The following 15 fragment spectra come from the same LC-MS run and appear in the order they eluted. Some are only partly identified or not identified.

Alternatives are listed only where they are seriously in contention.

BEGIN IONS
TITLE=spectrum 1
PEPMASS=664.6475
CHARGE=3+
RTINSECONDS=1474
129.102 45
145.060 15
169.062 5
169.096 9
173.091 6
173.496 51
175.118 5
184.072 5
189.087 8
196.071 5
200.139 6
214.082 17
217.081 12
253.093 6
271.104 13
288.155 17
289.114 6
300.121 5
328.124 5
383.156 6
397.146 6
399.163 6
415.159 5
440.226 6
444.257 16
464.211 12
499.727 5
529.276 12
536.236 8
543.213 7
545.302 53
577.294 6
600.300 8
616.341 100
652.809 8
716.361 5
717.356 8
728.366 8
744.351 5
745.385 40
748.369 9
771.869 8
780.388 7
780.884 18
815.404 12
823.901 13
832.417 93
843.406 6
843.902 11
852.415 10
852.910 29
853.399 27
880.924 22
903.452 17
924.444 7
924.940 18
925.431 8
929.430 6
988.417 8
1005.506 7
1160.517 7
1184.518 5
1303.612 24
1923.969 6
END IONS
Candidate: GSSGGSGAKPSDTASEATRPAT
Conf.: almost certain, 99%
Alternatives: none
Mods: none; Elemental formula: C78H130N26O35; Precursor error: +0.7 ppm; Species: Mus musculus; Measured neutral mass: 1990.921 Da
Explained peaks:
145.060: b2
169.096: internal PA
173.091: y2-H2O
189.087: internal DT-CO
200.139: internal AK
214.082: b3-H2O
217.081: internal DT
271.104: b4-H2O
288.155: y3
289.114: b4
300.121: internal PSD
328.124: b5-H2O
415.159: b6-H2O
444.257: y4
536.236: b13-H2O²⁺
543.213: b8-H2O
545.302: y5
616.341: y6
716.361: y14²⁺
728.366: y7-NH3
745.385: y7
771.869: y16-NH3²⁺
780.388: y16²⁺
823.901: y17²⁺
832.417: y8
843.406: y18-H2O²⁺
843.902: y18-H2O²⁺ M+1
852.415: y18²⁺
880.924: y19²⁺
903.452: y9
924.444: y20²⁺
1160.517: b14
1303.612: y13

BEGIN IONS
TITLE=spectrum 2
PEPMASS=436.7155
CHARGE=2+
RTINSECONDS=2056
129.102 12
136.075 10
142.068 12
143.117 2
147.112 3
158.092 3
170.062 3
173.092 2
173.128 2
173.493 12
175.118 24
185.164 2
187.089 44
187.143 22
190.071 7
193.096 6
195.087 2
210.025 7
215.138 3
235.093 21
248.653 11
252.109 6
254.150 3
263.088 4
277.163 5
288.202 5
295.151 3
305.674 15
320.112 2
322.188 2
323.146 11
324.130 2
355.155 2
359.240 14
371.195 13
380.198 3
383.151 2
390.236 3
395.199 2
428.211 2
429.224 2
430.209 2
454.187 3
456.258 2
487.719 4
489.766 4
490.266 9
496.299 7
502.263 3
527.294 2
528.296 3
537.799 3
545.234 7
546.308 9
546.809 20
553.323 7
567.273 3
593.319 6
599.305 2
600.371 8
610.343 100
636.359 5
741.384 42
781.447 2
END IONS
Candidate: MMGGHAIR
Conf.: almost certain, 99%
Alternatives: none
Mods: none; Elemental formula: C35H61N13O9S2; Precursor error: +0.9 ppm; Species: Mus musculus; Measured neutral mass: 871.416 Da
Explained peaks:
158.092: y1-NH3
175.118: y1
195.087: internal GH
235.093: a2
248.653: y4²⁺
252.109: internal GGH
263.088: b2
277.163: y5²⁺
288.202: y2
305.674: y6²⁺
320.112: b3
322.188: internal HAI
323.146: internal GGHA
359.240: y3
371.195: y7²⁺
383.151: internal MGGH
496.299: y4
553.323: y5
593.319: y6-NH3
610.343: y6
741.384: y7

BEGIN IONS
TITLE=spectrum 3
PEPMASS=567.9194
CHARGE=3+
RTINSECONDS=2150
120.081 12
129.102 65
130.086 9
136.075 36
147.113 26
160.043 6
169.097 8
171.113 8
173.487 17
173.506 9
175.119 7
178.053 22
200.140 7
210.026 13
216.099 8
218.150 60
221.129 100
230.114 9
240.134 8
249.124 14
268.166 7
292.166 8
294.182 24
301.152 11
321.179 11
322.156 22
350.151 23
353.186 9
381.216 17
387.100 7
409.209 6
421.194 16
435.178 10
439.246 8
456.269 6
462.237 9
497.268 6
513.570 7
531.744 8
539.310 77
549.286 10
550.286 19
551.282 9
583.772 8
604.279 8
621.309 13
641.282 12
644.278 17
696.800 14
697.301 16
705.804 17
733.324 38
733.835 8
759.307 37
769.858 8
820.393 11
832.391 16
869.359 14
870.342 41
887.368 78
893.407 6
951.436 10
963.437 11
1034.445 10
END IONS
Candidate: YKEN[+0.9840]SQMDDKWEK
Conf.: more likely than not, 80%
Alternatives: YKENSQ[+0.9840]MDDKWEK - less likely, 15%
Species: Mus musculus; Measured neutral mass: 1700.736 Da
Explained peaks, assuming the first:
130.086: y1-NH3
136.075: immonium Y
147.113: y1
292.166: b2
353.186: y5²⁺
462.237: y3
513.570: y12³⁺
531.744: y8-NH3²⁺
583.772: y9²⁺
641.282: y10²⁺
696.800: y11-H2O²⁺
697.301: y11-NH3²⁺
705.804: y11²⁺
733.324: b6-H2O
769.858: y12²⁺
820.393: y6
951.436: y7

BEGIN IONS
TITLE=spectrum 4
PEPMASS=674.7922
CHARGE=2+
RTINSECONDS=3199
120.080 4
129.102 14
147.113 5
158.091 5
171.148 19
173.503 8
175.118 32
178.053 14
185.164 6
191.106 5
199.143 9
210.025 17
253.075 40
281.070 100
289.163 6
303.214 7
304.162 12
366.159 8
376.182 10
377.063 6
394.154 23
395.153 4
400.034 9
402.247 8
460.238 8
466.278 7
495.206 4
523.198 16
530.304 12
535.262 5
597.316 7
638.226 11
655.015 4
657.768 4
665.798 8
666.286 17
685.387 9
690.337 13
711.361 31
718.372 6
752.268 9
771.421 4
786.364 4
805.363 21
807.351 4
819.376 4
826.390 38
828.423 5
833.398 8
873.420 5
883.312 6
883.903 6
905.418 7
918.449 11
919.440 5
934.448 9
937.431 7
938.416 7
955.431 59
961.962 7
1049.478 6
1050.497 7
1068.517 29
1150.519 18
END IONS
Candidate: C[+39.9949]HLEDNMYKR
Conf.: more likely than not, 75%
Alternatives: anything else - less likely, 25%
Measured neutral mass: 1347.570 Da
Explained peaks:
158.091: y1-NH3
175.118: y1
253.075: a2
281.070: b2
303.214: y2
366.159: a3
394.154: b3
466.278: y3
495.206: a4
523.198: b4
597.316: y4
638.226: b5
666.286: parent-NH3²⁺
711.361: y5
752.268: b6
826.390: y6
883.312: b7
955.431: y7
1050.497: y8-H2O
1068.517: y8

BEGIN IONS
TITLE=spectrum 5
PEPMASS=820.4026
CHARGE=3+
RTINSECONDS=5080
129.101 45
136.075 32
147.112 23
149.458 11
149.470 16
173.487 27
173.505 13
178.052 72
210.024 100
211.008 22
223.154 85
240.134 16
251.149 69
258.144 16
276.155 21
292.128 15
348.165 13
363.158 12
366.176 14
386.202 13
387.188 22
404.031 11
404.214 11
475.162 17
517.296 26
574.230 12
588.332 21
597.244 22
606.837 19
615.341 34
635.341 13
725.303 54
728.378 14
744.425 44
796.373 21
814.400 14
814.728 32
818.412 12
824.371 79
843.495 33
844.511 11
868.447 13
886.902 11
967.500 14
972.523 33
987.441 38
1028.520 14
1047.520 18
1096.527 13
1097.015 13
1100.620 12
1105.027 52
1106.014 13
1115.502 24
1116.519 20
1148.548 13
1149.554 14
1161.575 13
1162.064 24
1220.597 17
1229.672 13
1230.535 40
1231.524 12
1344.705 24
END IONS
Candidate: HIDC[+57.0215]AQVYQN[+0.9840]EKEVGVALQEK
Conf.: almost certain, 99%
Alternatives: none
Mods: carbamidomethylation on C4 and deamidation on N10; Elemental formula: C105H167N29O37S; Precursor error: +2.5 ppm; Species: Mus musculus; Measured neutral mass: 2458.186 Da
Explained peaks:
129.101: y1-H2O
136.075: immonium Y
147.112: y1
223.154: a2
251.149: b2
258.144: y2-H2O
276.155: y2
292.128: internal YQ
348.165: b3-H2O
363.158: b6²⁺
366.176: b3
386.202: y3-H2O
387.188: y3-NH3
404.214: y3
475.162: internal DC[+57.0215]AQ
517.296: y4
588.332: y5
597.244: b5
606.837: y11-NH3²⁺
615.341: y11²⁺
725.303: b6
728.378: y13-NH3²⁺
744.425: y7
796.373: a7
814.400: parent-H2O³⁺
814.728: parent-NH3³⁺
818.412: y14²⁺
824.371: b7
843.495: y8
886.902: b15²⁺
967.500: y17²⁺
972.523: y9
987.441: b8
1047.520: y18²⁺
1096.527: y19-NH3²⁺
1100.620: y10
1105.027: y19²⁺
1115.502: b9
1148.548: b20-NH3²⁺
1161.575: y20²⁺
1229.672: y11
1230.535: b10
1344.705: y12

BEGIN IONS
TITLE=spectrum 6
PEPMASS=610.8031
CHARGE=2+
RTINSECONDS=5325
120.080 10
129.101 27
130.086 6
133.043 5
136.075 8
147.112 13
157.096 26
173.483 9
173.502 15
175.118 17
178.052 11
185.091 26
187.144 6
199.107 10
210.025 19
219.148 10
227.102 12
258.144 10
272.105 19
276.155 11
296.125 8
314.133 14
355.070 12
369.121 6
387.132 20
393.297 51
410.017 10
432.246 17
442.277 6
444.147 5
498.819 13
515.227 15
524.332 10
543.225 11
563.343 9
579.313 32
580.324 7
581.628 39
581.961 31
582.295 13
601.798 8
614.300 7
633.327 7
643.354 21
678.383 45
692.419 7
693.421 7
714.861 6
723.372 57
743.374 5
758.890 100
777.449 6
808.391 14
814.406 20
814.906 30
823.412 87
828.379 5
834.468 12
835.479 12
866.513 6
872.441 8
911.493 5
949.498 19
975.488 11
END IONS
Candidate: C[+39.9949]KDGVVFGVEK
Conf.: more likely than not, 75%
Alternatives: anything else - less likely, 25%
Measured neutral mass: 1219.592 Da
Explained peaks:
120.080: immonium F
129.101: y1-H2O
130.086: y1-NH3
147.112: y1
258.144: y2-H2O
272.105: b2
276.155: y2
369.121: b3-H2O
387.132: b3
432.246: y4
515.227: a5
543.225: b5
579.313: y5
601.798: parent-H2O²⁺
678.383: y6
777.449: y7
828.379: b8-H2O
834.468: y8
949.498: y9

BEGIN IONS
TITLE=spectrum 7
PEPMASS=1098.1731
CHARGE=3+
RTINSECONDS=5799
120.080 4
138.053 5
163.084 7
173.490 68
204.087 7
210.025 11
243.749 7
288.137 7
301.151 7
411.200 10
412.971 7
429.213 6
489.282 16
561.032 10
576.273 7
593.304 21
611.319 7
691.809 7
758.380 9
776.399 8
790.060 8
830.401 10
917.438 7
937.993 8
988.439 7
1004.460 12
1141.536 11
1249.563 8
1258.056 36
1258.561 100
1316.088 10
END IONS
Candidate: AAQSAFSIPSAGGGGGPYGSQDSVHSSPEDSVGAR at M+2
Conf.: about even, 60%
Alternatives: anything else - about even, 40%
Measured neutral mass: 3291.497 Da (M+2 peak)
Explained peaks:
120.080: immonium F
411.200: b5-H2O
429.213: b5
489.282: y5
576.273: b6
758.380: b8-H2O
776.399: b8
830.401: y8
917.438: y9
1004.460: y10
1141.536: y11
1249.563: y27-NH3²⁺
1258.056: y27²⁺
1258.561: y27²⁺ M+1

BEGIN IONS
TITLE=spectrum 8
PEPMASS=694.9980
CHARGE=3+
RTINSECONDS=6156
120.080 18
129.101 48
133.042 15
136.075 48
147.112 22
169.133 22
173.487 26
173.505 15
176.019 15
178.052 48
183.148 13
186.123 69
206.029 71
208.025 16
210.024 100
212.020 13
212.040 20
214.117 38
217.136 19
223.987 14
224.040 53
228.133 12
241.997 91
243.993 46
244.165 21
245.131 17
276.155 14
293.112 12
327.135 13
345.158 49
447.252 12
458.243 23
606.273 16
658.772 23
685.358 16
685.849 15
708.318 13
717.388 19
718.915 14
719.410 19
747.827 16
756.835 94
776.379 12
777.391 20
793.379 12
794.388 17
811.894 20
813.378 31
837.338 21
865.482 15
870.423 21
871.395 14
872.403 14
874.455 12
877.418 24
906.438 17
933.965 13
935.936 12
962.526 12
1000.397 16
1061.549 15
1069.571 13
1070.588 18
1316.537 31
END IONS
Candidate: NVMLLPVGSADDGAHSQN[+0.9840]EK
Conf.: highly likely, 95%
Alternatives: none
Mods: deamidation on N18; Elemental formula: C86H139N25O33S; Precursor error: +1.6 ppm; Species: Mus musculus; Measured neutral mass: 2081.972 Da
Explained peaks:
129.101: y1-H2O
147.112: y1
186.123: a2
214.117: b2
276.155: y2
345.158: b3
458.243: b4
606.273: y5
658.772: y13²⁺
708.318: y14²⁺
747.827: y15-H2O²⁺
756.835: y15²⁺
813.378: y16²⁺
871.395: y8
872.403: y8 M+1
1316.537: y13

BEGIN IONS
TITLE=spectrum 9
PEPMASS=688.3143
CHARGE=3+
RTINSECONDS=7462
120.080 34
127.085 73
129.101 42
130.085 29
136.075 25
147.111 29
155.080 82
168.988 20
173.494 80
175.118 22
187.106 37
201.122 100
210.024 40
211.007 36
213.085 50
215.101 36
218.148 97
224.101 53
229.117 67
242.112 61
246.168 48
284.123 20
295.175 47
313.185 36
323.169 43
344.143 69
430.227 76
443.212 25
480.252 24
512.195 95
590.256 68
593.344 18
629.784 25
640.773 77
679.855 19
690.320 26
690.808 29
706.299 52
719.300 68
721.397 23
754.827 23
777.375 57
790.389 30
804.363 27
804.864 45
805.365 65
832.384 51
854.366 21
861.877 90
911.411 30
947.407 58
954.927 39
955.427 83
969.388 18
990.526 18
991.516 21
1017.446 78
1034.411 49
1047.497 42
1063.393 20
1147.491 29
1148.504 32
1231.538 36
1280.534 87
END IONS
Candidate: GPSVDVEVPDVDLEC[+57.0215]PDAK with a sodium ion in place of a proton (+21.982 Da); the site is not settled
Conf.: highly likely, 90%
Alternatives: none
Species: Mus musculus; Measured neutral mass: 2061.921 Da
Explained peaks:
127.085: a2
129.101: y1-H2O
130.085: y1-NH3
147.111: y1
155.080: b2
187.106: internal SV
201.122: y2-NH3
213.085: internal PD
215.101: internal VD
218.148: y2
224.101: b3-H2O
229.117: internal VE
242.112: b3
284.123: internal PDA
323.169: b4-H2O
344.143: internal DVE
430.227: y4
443.212: internal VDVE
590.256: y5
640.773: y11²⁺
719.300: y6
754.827: y13²⁺
804.363: y14²⁺
804.864: y14²⁺ M+1
805.365: y14²⁺ M+2
832.384: y7
861.877: y15²⁺
911.411: y16²⁺
947.407: y8
954.927: y17²⁺
955.427: y17²⁺ M+1
1017.446: b10
1231.538: b12
1280.534: y11

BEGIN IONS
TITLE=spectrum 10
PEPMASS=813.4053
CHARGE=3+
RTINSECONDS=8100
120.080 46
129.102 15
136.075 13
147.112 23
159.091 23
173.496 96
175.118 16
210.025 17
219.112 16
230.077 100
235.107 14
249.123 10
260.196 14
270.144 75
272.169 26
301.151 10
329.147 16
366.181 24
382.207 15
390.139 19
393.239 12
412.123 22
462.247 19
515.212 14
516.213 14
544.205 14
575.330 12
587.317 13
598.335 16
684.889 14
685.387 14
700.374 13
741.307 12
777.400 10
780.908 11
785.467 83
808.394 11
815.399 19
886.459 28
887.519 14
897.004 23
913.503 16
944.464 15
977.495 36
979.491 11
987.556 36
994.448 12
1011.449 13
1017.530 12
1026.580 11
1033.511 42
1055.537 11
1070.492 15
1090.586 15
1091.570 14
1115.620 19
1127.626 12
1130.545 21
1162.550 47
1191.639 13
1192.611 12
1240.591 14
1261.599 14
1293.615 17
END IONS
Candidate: DNVPDPDQTSPGVQTTPLIWTR at M+1
Conf.: highly likely, 90%
Alternatives: none
Mods: none; Elemental formula: C106H165N29O37; Species: Mus musculus; Measured neutral mass: 2437.194 Da (M+1 peak)
Explained peaks:
159.091: immonium W
175.118: y1
230.077: b2
301.151: a3
329.147: b3
382.207: internal PGVQ
393.239: y6²⁺
462.247: y3
575.330: y4
684.889: y12²⁺
685.387: y12²⁺ M+1
785.467: y6
987.556: y8
1115.620: y9

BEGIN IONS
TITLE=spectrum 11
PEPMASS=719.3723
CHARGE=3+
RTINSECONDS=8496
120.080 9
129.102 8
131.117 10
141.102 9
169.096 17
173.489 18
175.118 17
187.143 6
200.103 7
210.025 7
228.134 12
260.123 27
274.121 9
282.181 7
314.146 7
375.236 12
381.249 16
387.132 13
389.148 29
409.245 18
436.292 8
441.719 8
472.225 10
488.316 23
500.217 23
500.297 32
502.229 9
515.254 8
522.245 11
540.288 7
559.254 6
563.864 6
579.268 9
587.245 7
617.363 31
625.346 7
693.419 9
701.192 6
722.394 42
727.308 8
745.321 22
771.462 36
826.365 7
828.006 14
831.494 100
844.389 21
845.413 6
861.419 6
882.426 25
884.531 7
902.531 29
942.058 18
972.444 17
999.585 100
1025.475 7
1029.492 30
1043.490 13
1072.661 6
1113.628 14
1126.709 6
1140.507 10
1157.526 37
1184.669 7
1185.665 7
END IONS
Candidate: C[+39.9949]KDISSAVQANPALTELSLR
Conf.: more likely than not, 70%
Alternatives: anything else - less likely, 30%
Measured neutral mass: 2155.095 Da
Explained peaks:
141.102: internal PA-CO
169.096: internal PA
175.118: y1
200.103: internal QA
228.134: internal VQ
282.181: internal PAL
314.146: internal QAN
375.236: y3
387.132: b3
472.225: a4
488.316: y4
500.217: b4
500.297: y9²⁺
522.245: b10²⁺
559.254: a5
579.268: b11²⁺
587.245: b5
617.363: y5
727.308: b7-H2O
745.321: b7
831.494: y7
844.389: b8
882.426: b17-H2O²⁺
884.531: y8-H2O
902.531: y8
972.444: b9
999.585: y9
1025.475: b10-H2O
1043.490: b10
1113.628: y10
1140.507: b11-NH3
1157.526: b11
1184.669: y11
1185.665: y11 M+1

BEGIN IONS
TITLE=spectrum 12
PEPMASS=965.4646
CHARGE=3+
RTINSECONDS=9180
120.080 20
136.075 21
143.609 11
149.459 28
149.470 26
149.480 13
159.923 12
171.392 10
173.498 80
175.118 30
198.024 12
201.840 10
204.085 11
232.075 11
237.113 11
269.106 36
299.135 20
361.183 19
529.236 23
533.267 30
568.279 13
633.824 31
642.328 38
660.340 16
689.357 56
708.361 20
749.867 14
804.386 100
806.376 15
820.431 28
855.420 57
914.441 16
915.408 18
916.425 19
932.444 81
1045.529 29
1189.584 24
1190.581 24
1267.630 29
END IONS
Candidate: MHPALSAFPSNIFYEGSLQN[+0.9840]GVTAADR
Conf.: highly likely, 90%
Alternatives: none
Mods: deamidation on N20; Elemental formula: C128H192N34O41S; Precursor error: +0.5 ppm; Species: Mus musculus; Measured neutral mass: 2893.372 Da
Explained peaks:
120.080: immonium F
136.075: immonium Y
175.118: y1
269.106: b2
299.135: internal PSN
361.183: y3
533.267: y5
568.279: b11-H2O²⁺
633.824: b12²⁺
689.357: y7
708.361: b7
804.386: y8
806.376: y15-NH3²⁺
855.420: b8
914.441: y9-H2O
915.408: y9-NH3
916.425: b17-H2O²⁺
932.444: y9
1045.529: y10
1189.584: y12
1190.581: y12 M+1

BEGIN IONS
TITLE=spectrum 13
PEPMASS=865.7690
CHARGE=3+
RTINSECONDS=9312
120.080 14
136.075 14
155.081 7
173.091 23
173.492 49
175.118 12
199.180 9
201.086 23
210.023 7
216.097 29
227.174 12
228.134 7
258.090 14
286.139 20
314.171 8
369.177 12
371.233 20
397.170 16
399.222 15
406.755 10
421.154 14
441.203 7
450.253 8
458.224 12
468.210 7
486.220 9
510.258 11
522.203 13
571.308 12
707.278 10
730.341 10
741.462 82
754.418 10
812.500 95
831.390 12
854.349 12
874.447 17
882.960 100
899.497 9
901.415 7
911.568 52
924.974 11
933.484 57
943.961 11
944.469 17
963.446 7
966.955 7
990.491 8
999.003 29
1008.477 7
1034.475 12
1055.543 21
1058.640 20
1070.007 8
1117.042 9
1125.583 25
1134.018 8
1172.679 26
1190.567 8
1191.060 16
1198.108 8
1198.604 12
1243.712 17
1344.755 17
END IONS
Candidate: AEN[+0.9840]GLLMTPC[+57.0215]YTANFVAPEVLKR
Conf.: highly likely, 95%
Alternatives: none
Mods: deamidation on N3 and carbamidomethylation on C10; Elemental formula: C115H183N29O35S2; Precursor error: -0.8 ppm; Measured neutral mass: 2594.285 Da
Explained peaks:
120.080: immonium F
136.075: immonium Y
173.091: a2
175.118: y1
199.180: internal LL-CO
201.086: b2
227.174: internal LL
258.090: internal PC[+57.0215]
286.139: internal N[+0.9840]GL
371.233: y6²⁺
399.222: internal N[+0.9840]GLL
406.755: y7²⁺
421.154: internal PC[+57.0215]Y
458.224: a5
468.210: b5-H2O
486.220: b5
522.203: internal TPC[+57.0215]Y
707.278: internal PC[+57.0215]YTAN
730.341: b7
741.462: y6
754.418: y13²⁺
812.500: y7
831.390: b8
874.447: y15-NH3²⁺
882.960: y15²⁺
911.568: y8
924.974: y16-NH3²⁺
933.484: y16²⁺
990.491: y17-NH3²⁺
999.003: y17²⁺
1055.543: y18²⁺
1058.640: y9
1172.679: y10
1198.108: y21²⁺
1198.604: y21²⁺ M+1
1243.712: y11
1344.755: y12

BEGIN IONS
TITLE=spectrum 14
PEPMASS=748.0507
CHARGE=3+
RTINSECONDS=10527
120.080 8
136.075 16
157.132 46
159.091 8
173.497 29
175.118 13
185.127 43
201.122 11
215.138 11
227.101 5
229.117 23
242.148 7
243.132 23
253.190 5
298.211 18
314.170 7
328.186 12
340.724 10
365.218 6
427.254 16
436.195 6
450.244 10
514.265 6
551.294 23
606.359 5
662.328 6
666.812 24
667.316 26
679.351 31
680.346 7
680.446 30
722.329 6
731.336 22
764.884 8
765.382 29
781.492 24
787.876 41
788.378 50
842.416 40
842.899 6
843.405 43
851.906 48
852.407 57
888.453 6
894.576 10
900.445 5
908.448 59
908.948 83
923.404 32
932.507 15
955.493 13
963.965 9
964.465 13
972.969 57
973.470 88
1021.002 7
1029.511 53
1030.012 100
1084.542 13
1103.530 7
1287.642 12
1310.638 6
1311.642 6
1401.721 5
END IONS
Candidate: ALLELQLEPEELYQTFQR + a sodium ion in place of a proton (+21.982 Da) (site open)
Conf.: about even, 45%
Alternatives: ALLELQLEPEEIYQTFQR plus a sodium ion in place of a proton (+21.982 Da), site not determined - about even, 45%
Measured neutral mass: 2241.130 Da
Explained peaks, assuming the first:
120.080: immonium F
136.075: immonium Y
157.132: a2
175.118: y1
185.127: b2
215.138: internal LE-CO
227.101: internal PE
242.148: internal LQ
243.132: internal LE
298.211: b3
427.254: b4
450.244: y3
551.294: y4
662.328: y5-NH3
679.351: y5
722.329: y11-H2O²⁺
731.336: y11²⁺
787.876: y12²⁺
788.378: y12²⁺ M+1
842.416: y6
842.899: y13-H2O²⁺
851.906: y13²⁺
852.407: y13²⁺ M+1
908.448: y14²⁺
908.948: y14²⁺ M+1
932.507: b8
955.493: y7
963.965: y15-H2O²⁺
964.465: y15-NH3²⁺
972.969: y15²⁺
973.470: y15²⁺ M+1
1021.002: y16-NH3²⁺
1029.511: y16²⁺
1030.012: y16²⁺ M+1
1084.542: y8
1287.642: b11
1310.638: y10
1311.642: y10 M+1

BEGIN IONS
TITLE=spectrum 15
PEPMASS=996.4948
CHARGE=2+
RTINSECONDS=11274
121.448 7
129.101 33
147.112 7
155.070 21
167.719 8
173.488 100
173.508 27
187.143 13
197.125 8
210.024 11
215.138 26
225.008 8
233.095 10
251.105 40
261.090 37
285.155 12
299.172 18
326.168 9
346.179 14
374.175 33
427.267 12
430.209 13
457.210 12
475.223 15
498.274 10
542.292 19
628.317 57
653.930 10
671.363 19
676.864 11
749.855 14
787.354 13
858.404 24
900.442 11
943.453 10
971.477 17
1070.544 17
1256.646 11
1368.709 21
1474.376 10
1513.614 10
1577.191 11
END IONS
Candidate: ALKNN[+0.9840]SNDIVNAIMELTM
Conf.: more likely than not, 75%
Alternatives: ALKN[+0.9840]NSNDIVNAIMELTM - less likely, 10%; anything else - less likely, 15%
Species: Mus musculus; Measured neutral mass: 1990.975 Da
Explained peaks, assuming the first:
233.095: y2-H2O
251.105: y2
285.155: internal VNA
299.172: internal NAI
346.179: y3-H2O
374.175: internal IME
427.267: b4
430.209: internal NAIM
475.223: y4-H2O
542.292: b5
628.317: b12²⁺
971.477: b9
1070.544: b10
1368.709: b13

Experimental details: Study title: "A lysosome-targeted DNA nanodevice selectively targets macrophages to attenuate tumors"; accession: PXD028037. The sample was obtained from Mus musculus. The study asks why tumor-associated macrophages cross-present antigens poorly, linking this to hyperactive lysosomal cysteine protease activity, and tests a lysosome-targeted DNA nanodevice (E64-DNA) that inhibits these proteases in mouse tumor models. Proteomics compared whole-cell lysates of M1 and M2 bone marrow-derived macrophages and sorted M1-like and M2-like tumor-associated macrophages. The enzyme used for digestion was trypsin. Instrument used: Orbitrap Fusion Lumos. Fragmentation used: HCD.